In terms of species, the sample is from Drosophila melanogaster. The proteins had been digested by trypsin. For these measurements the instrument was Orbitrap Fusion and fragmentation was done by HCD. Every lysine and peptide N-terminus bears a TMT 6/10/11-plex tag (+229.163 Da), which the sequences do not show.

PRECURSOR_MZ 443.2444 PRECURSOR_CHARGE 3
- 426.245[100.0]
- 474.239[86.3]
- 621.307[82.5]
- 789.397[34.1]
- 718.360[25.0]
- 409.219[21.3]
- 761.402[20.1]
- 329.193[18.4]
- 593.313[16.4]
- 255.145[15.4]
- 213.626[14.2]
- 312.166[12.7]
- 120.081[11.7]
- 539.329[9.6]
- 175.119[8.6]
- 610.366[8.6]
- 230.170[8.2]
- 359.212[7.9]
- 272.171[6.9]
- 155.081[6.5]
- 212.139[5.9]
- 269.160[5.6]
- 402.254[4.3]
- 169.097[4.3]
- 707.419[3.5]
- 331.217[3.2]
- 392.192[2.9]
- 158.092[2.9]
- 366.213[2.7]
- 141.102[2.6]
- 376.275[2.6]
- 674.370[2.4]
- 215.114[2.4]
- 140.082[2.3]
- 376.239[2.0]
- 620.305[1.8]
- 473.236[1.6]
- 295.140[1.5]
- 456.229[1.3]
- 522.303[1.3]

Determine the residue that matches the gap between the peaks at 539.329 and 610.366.
Measured gap 71.037 versus residue mass 71.037: a match to alanine (A).

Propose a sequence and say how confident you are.
EDFPALPGPR, probability 99%

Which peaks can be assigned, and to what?
426.245 is y4, 474.239 is b2, 621.307 is b3, 789.397 is b5, 718.360 is b4, 409.219 is y4-NH3, 761.402 is a5, 329.193 is y3, 593.313 is a3, 255.145 is y2-NH3, 213.626 is y4++, 312.166 is y3-NH3, 120.081 is imm(F), 539.329 is y5, 175.119 is y1, 610.366 is y6, 230.170 is cleaved tag, 359.212 is b1, 272.171 is y2, 155.081 is internal-PG, 169.097 is internal-PA, 707.419 is y7, 331.217 is a1, 158.092 is y1-NH3, 141.102 is internal-PA-CO, 456.229 is b2-H2O, 522.303 is y5-NH3

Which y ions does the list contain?
y1, y2, y3, y4, y5, y6 and y7.

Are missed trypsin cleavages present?
None were missed.

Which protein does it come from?
Endoribonuclease Arlr (Arlr, Q9VZ49), residues 214 to 223; it is shared, with other genes numbering 1.

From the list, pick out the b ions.
b1, b2, b3, b4 and b5.